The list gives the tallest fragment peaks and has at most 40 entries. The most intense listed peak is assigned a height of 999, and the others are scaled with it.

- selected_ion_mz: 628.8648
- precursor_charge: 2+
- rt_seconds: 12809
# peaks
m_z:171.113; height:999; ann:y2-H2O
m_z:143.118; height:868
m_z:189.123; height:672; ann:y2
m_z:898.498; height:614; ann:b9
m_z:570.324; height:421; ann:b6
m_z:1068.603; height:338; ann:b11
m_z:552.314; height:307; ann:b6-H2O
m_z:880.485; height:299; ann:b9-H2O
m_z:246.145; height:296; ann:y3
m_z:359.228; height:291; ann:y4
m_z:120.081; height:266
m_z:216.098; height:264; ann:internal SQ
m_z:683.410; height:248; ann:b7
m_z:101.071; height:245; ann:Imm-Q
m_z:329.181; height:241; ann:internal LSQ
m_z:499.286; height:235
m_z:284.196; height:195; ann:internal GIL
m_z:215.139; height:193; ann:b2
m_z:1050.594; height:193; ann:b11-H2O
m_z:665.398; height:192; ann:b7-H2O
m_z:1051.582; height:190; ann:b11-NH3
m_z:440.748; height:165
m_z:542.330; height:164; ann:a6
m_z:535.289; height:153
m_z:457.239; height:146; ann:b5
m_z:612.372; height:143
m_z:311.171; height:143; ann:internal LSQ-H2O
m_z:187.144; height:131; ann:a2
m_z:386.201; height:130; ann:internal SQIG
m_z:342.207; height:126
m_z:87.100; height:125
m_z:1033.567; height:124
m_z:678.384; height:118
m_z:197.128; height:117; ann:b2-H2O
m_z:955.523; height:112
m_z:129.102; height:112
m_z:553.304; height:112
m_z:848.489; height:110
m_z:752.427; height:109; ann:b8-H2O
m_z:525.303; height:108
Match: LTGQGILSQIGLG (99%)
Chemical formula: C55H97N15O18; Theoretical neutral mass: 1255.7136 Da; Error: +1.1 ppm; Matched intensity: 71%; Bonds covered: 7 of 12; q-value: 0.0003; Measured neutral mass: 1255.715 Da

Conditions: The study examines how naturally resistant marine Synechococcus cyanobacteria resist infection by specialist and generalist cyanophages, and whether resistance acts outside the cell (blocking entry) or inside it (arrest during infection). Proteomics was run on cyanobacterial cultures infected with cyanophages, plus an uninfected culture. Conditions of this sample: organism: Synechococcus; treatment: cyanophage infection. Proteins were digested with trypsin. Peptides were fragmented with HCD and the spectra were recorded on Q Exactive.